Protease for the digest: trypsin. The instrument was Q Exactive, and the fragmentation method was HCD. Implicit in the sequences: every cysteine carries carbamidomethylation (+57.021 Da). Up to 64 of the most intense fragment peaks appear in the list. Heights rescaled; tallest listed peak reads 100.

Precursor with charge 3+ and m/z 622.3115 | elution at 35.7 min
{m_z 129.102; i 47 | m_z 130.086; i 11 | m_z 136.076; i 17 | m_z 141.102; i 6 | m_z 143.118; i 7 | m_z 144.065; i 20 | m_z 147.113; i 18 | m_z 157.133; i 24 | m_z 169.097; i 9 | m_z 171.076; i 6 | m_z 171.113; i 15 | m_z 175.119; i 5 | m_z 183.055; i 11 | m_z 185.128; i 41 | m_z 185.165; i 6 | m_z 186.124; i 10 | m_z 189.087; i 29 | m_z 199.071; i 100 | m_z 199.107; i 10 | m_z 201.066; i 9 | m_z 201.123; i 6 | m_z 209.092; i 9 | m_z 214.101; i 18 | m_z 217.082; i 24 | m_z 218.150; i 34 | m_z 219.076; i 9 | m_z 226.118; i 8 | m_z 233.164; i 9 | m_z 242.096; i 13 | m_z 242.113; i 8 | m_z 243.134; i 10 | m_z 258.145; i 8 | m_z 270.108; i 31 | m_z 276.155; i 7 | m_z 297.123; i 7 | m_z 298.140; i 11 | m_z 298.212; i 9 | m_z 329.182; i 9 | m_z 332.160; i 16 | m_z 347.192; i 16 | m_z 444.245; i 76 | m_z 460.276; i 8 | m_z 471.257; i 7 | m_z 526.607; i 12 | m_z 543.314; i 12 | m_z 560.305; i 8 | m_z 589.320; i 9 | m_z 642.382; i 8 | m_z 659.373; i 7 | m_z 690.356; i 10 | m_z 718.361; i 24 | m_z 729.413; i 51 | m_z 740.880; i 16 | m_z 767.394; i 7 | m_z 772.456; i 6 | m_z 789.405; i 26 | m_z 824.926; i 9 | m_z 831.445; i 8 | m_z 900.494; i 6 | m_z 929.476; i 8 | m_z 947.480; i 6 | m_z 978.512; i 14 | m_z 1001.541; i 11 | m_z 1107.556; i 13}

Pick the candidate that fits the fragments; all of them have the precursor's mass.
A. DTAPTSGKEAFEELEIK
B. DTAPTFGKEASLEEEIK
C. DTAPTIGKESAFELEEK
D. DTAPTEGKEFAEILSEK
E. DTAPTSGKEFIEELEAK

E
Matched b and y ions: 8 for A, 6 for B, 7 for C, 7 for D and 14 for E.

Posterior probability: 99%
Peak assignments: b2-H2O = 199.071, y1-H2O = 129.102, y2 = 218.150, b3-H2O = 270.108, a2 = 189.087, y14 2+ = 789.405, b2 = 217.082, y6 = 718.361, y1 = 147.113, y3 = 347.192, y13 2+ = 740.880, PT-CO internal = 171.113, y8 = 978.512, y9 = 1107.556, y14 3+ = 526.607, y1-NH3 = 130.086, GK internal = 186.124, y12 2+ = 690.356, PT internal = 199.107, IE internal = 243.134, y3-H2O = 329.182, y15 2+ = 824.926, y5 = 589.320, AP internal = 169.097, y4 = 460.276, y7 = 831.445, KE internal = 258.145, PTSGK internal = 471.257, y2-NH3 = 201.123, AP-CO internal = 141.102